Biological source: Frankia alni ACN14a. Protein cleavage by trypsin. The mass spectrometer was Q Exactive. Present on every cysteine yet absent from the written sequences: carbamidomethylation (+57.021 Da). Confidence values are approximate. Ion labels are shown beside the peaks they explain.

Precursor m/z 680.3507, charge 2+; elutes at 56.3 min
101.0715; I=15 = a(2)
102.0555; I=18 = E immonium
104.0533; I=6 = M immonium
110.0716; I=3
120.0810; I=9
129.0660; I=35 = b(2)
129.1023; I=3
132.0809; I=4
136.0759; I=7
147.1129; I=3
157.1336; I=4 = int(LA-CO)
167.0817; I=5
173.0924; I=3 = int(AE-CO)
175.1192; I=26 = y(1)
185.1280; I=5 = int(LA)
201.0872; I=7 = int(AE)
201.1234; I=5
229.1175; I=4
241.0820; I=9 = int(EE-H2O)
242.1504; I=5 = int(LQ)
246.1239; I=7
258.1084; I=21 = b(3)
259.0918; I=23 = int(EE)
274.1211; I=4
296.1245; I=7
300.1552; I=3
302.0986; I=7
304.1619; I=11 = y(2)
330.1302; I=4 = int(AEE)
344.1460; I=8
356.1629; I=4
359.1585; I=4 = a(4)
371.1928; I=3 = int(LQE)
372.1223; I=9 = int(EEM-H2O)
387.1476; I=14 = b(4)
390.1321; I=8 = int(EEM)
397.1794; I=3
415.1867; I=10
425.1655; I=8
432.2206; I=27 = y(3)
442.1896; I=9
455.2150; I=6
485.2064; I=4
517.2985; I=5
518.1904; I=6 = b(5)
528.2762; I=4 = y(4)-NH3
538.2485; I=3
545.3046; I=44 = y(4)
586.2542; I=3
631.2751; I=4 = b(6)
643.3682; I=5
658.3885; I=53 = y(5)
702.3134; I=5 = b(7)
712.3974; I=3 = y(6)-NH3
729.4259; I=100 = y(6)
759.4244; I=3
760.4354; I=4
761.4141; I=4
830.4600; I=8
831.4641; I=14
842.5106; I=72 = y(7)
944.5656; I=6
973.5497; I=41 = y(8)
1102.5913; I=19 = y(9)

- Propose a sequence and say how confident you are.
  GAEEMLALLQER
Probability: 99%
Further peaks fit a co-eluting peptide: IDDALAELGELAK/2 at m/z 679.36, with y(1) 147.1129, b(2) 229.1175, b(3) 344.1460, y(5) 517.2985, y(7) 759.4244, y(8) 830.4600